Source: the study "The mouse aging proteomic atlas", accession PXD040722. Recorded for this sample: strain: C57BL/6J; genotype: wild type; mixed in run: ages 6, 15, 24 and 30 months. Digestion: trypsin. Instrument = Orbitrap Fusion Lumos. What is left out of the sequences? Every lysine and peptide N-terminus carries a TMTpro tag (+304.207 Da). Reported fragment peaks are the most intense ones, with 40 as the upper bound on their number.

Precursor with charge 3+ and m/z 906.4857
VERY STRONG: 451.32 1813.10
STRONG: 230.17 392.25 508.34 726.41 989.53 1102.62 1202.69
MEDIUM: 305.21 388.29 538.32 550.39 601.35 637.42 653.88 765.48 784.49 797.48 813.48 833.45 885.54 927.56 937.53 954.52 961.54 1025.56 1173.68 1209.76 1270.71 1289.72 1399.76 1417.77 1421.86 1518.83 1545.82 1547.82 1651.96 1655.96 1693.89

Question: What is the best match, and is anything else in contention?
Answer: RQEEAALVSQEFAEVW[Dioxidation]GK
Confidence: probable

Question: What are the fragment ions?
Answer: 451.32: y1 +K, 508.34: y2 +G, 726.41: y3 +W[Dioxidation], 954.52: y5 +EV, 1025.56: y6 +A, 989.53: b6, 1102.62: b7 +L, 601.35: b8^2 +V, 1545.82: b11 +SQE, 1270.71: b9-18, 961.54: a6, 305.21: whole tag

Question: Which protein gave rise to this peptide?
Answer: Angiotensin-converting enzyme (Ace, P09470), residues 87 to 104.

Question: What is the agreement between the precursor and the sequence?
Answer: theoretical_mz=906.4845; error=+1.3 ppm.